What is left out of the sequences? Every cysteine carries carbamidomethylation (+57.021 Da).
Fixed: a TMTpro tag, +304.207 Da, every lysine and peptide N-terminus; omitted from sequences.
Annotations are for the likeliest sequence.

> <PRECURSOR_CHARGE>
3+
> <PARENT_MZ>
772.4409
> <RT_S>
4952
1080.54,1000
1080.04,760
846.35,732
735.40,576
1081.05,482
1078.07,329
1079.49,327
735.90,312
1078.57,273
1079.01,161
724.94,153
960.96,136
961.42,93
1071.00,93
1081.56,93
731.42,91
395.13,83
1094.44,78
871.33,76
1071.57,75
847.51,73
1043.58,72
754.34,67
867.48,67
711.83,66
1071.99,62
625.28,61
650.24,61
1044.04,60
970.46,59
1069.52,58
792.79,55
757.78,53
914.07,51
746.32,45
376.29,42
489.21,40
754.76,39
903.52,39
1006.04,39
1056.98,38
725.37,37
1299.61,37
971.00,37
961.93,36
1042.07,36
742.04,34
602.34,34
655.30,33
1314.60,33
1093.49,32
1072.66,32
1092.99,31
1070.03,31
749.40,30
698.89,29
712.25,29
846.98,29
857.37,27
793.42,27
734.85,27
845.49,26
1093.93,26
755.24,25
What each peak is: y3 at 395.13; y5 at 625.28; y6 at 754.34; y7 at 867.48; y8 at 1299.61; y8++ at 650.24; y10++ at 735.40; y12++ at 857.37; y13++ at 914.07; y14++ at 970.46; b1 at 376.29; b2 at 489.21; b3 at 602.34; b4 at 731.42; b6 at 903.52; b8++ at 724.94; b12++ at 960.96; b14++ at 1071.00; b10++ or b5 at 846.35
Best candidate: ALLEDGIKLETEGYR
Estimated confidence: 99%
Elemental formula: C91[13C]14H173N21[15N]4O32
Monoisotopic mass: 2314.3030 Da
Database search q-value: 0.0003
From protein: S-adenosylmethionine synthase (metK, A0A291Q450)
Taxon: Streptomyces formicae
Measured neutral mass: 2314.301 Da

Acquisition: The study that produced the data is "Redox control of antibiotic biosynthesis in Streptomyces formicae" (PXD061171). This one is from Streptomyces formicae. Conditions of this sample: material: whole-cell biomass; medium: SFM agar; time: 5 days growth. Digested with trypsin. Instrument: Orbitrap Eclipse (fragmentation by CID). MS2 resolution: low (0.5 m/z tolerance).